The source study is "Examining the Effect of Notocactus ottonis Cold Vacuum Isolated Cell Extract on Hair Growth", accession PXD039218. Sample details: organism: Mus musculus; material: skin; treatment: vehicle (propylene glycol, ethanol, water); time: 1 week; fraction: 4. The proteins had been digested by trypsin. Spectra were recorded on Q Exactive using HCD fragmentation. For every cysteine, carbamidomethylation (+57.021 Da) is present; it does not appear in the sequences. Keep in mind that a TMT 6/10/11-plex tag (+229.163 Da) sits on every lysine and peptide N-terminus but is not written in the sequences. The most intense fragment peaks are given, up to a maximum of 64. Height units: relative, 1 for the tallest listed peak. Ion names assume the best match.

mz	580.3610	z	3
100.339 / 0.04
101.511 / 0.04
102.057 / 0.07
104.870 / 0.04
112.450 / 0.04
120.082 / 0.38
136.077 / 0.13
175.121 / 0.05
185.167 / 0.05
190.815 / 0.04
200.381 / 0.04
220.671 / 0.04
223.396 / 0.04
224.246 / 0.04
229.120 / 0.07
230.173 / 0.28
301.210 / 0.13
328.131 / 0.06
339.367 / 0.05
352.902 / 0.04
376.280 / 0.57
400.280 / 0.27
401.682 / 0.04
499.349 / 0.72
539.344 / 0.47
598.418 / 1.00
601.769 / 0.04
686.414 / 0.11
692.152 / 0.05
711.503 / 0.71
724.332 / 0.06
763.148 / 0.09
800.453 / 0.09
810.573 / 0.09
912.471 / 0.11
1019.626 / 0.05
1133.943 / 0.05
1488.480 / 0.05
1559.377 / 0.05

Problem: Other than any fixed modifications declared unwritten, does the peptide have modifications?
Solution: No, there is none to report.

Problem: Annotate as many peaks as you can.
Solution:
- b_4, 598.42
- b_3, 499.35
- b_5, 711.50
- y_1, 376.28
- y_2, 539.34
- immonium F, 120.08
- cleaved tag, 230.17
- b_2, 400.28
- immonium Y, 136.08
- b_1, 301.21
- y_5-NH3, 912.47
- y_3, 686.41
- y_4, 800.45
- b_6, 810.57
- immonium E, 102.06
- internal VE, 229.12

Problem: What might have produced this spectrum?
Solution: AVVVLVENFYK, probability 99%

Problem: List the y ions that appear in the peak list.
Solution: y1, y2, y3 and y4.

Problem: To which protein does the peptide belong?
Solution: Protein S100-A16 (S100a16, Q9D708, Mus musculus), residues 11 to 21.

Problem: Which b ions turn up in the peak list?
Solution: b1, b2, b3, b4, b5 and b6.

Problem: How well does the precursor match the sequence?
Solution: From the calculated m/z, 580.3551, an error of +10.2 ppm follows.